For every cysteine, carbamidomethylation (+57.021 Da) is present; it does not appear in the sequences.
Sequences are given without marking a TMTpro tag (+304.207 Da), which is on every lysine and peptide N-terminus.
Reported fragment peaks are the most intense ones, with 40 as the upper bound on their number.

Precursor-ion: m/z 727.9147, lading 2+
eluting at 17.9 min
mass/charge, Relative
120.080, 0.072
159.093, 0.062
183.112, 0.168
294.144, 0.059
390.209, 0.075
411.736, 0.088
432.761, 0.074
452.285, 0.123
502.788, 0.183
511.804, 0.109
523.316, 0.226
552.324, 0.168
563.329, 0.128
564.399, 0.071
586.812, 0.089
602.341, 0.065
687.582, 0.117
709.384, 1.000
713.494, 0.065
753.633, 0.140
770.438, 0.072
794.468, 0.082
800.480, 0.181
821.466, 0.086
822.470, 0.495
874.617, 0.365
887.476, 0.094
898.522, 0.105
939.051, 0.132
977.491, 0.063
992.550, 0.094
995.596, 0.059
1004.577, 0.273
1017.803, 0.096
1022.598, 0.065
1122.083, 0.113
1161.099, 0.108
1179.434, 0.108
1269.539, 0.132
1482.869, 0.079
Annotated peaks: 452.285: b1 +F; 523.316: b2 +A; 709.384: b4 +AD; 822.470: b5 +I; 1022.598: b7 +IS; 1004.577: b7-H2O; 120.080: imm(F)
Proposed sequence: FAADIISVLAM
Est. probability: 0.99
Modified residues: only the fixed ones
Chemical formula: C61[13C]7H112N12[15N]2O18S
Monoisotopic mass: 1453.8175 Da
Mass error: -1.8 ppm
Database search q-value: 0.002
Protein's organism: Homo sapiens
Residues whose order the peaks leave open: A3-D4, I6-S7, V8-M11

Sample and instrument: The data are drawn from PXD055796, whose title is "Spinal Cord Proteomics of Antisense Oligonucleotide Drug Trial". Species of origin: Homo sapiens. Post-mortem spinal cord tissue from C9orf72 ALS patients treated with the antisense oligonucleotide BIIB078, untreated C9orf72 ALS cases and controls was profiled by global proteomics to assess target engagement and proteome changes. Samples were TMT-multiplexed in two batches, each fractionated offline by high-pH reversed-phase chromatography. Sample details: run type: fraction series; material: spinal cord tissue; extract: high-pH reversed-phase peptide fraction; fraction: 25. Digest: trypsin. Fragment spectra were generated by HCD and measured on Orbitrap Astral.